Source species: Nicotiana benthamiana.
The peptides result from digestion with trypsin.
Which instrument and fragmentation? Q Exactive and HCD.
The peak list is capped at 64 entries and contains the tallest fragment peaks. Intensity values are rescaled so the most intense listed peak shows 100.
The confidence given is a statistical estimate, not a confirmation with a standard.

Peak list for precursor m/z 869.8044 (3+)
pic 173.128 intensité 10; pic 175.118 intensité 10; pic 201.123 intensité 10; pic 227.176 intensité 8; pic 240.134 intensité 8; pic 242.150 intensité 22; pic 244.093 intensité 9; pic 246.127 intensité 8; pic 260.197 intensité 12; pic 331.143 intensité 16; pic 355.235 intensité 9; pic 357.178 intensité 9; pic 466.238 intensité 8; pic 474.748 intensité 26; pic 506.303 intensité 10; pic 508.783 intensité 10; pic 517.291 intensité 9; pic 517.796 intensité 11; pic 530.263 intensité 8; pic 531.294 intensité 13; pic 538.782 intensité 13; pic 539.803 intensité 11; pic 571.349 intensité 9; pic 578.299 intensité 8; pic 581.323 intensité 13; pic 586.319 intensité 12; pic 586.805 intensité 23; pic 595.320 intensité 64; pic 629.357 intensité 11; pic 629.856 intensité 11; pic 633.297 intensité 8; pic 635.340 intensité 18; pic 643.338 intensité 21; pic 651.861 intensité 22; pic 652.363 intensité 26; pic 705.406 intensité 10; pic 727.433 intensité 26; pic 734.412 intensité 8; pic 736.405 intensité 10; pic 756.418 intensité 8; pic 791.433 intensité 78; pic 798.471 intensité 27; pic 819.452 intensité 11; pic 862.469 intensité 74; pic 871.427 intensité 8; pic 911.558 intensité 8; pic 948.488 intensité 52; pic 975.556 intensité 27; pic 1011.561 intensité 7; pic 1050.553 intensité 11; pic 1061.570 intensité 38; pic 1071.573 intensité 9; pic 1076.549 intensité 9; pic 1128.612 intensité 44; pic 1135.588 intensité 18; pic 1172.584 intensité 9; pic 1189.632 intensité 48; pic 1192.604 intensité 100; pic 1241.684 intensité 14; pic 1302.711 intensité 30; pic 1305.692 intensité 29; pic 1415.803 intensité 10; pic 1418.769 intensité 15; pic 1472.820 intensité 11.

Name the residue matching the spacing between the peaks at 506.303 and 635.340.
The interval measures 129.037 and matches glutamate (E), residue mass 129.043.

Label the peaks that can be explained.
260.197 -> y2, 506.303 -> y4, 635.340 -> y5, 734.412 -> y6, 791.433 -> y7, 862.469 -> y8, 975.556 -> y9, 1135.588 -> y10, 1192.604 -> y11, 1305.692 -> y12, 1418.769 -> y13, 705.406 -> b7, 819.452 -> b8, 948.488 -> b9, 474.748 -> b9++, 1061.570 -> b10, 531.294 -> b10++, 1189.632 -> b11, 595.320 -> b11++, 1302.711 -> b12, 651.861 -> b12++, 1415.803 -> b13, 1472.820 -> b14, 571.349 -> y5-CH4SO, 727.433 -> y7-CH4SO, 798.471 -> y8-CH4SO, 911.558 -> y9-CH4SO, 1128.612 -> y11-CH4SO, 1241.684 -> y12-CH4SO, 466.238 -> b9-NH3++, 586.319 -> b11-H2O++, 586.805 -> b11-NH3++, 227.176 -> internal-LL, 242.150 -> internal-LQ, 244.093 -> internal-NE, 331.143 -> internal-LGC[Carbamidomethyl], 355.235 -> internal-LQL, 357.178 -> internal-LNE, 652.363 -> b12++ isotope

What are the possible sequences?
{"IGHLGNLNELQLLGC[Carbamidomethyl]LAGVEM[Oxidation]VLK": "high, 99%"}

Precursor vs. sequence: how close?
That is an error of -0.4 ppm, since the calculated m/z is 869.8047.

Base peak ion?
The peak at m/z 1192.604 is assigned to y11, which represents the last 11 residues (GCLAGVEMVLK), charge 1+.

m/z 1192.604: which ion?
The signal at m/z 1192.604 is annotated y11: the last 11 residues (GCLAGVEMVLK), charge 1+.